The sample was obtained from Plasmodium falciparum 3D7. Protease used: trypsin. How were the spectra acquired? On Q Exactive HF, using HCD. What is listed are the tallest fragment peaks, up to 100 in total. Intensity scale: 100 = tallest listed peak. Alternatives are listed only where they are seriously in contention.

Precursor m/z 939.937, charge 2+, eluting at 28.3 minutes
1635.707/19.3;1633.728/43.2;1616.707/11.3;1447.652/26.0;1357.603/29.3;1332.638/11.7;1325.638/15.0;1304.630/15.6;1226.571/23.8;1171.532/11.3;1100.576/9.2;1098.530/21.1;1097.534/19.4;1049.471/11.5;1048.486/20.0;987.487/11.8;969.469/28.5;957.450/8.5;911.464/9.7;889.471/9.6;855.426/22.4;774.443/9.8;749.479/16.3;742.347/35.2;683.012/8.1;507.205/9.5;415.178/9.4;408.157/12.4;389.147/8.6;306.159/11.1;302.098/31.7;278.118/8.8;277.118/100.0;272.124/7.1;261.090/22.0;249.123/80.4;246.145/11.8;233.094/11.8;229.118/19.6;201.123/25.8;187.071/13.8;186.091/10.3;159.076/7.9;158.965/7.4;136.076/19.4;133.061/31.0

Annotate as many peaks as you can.
133.061: y1+, 246.145: y2+, 987.487: y9+, 1100.576: y10+, 277.118: b2+, 408.157: b3+, 1048.486: b8+, 1332.638: b11+, 1447.652: b12+, 1633.728: b14+, 229.118: y2-NH3+, 415.178: y4-NH3+, 969.469: y9-H2O+, 1325.638: y12-NH3+, 1616.707: b14-NH3+, 249.123: a2+, 159.076: internal-DA-CO, 187.071: internal-DA, 233.094: internal-EM-CO, 261.090: internal-EM, 272.124: internal-GVD, 302.098: internal-DAD, 389.147: internal-MEQ

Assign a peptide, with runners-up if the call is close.
- FEMEQNLRQGVDADIN: very strong

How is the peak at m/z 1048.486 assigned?
It is b8+ at m/z 1048.486: the first 8 residues (FEMEQNLR), charge 1+.

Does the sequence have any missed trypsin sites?
Uncut after R8; total 1.

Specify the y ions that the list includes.
y1, y2, y9 and y10.